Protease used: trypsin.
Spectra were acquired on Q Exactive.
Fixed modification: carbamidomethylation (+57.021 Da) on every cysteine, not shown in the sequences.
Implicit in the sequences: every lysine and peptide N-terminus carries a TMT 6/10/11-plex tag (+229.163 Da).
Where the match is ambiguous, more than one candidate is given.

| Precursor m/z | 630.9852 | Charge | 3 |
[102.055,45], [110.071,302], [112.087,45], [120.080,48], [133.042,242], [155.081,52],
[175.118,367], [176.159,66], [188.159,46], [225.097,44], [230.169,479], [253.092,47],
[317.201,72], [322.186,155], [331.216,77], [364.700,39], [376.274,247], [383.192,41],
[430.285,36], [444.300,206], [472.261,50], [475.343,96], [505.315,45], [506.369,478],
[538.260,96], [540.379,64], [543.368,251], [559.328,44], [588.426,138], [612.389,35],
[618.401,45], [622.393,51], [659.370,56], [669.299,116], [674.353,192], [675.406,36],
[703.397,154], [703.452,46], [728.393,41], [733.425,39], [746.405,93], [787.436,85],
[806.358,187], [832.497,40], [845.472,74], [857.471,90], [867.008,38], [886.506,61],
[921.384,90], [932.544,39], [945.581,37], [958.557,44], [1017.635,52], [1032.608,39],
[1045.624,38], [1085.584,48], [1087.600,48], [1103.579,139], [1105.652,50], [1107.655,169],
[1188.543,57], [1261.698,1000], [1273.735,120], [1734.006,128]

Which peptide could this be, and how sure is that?
TLVCPGIDHMSQ[Deamidated]FR
Reliability: firm

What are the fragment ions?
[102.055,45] n/a, [110.071,302] imm H, [112.087,45] imm R-NH3, [120.080,48] imm F, [133.042,242] imm C(cam), [155.081,52] n/a,
[175.118,367] y1, [176.159,66] n/a, [188.159,46] n/a, [225.097,44] n/a, [230.169,479] cleaved tag, [253.092,47] n/a,
[317.201,72] n/a, [322.186,155] y2, [331.216,77] b1, [364.700,39] n/a, [376.274,247] n/a, [383.192,41] internal-PGID,
[430.285,36] n/a, [444.300,206] b2, [472.261,50] n/a, [475.343,96] n/a, [505.315,45] n/a, [506.369,478] n/a,
[538.260,96] y4, [540.379,64] n/a, [543.368,251] b3, [559.328,44] n/a, [588.426,138] n/a, [612.389,35] n/a,
[618.401,45] n/a, [622.393,51] n/a, [659.370,56] n/a, [669.299,116] y5, [674.353,192] n/a, [675.406,36] a4,
[703.397,154] b4, [703.452,46] n/a, [728.393,41] n/a, [733.425,39] n/a, [746.405,93] n/a, [787.436,85] n/a,
[806.358,187] y6, [832.497,40] n/a, [845.472,74] n/a, [857.471,90] b6, [867.008,38] n/a, [886.506,61] n/a,
[921.384,90] y7, [932.544,39] n/a, [945.581,37] n/a, [958.557,44] n/a, [1017.635,52] n/a, [1032.608,39] n/a,
[1045.624,38] n/a, [1085.584,48] b8, [1087.600,48] n/a, [1103.579,139] n/a, [1105.652,50] n/a, [1107.655,169] n/a,
[1188.543,57] y10, [1261.698,1000] n/a, [1273.735,120] n/a, [1734.006,128] n/a

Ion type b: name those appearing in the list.
b1, b2, b3, b4, b6 and b8.

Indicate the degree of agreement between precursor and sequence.
Referenced to the computed m/z of 630.9850, the error is +0.4 ppm.

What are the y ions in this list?
y1, y2, y4, y5, y6, y7 and y10.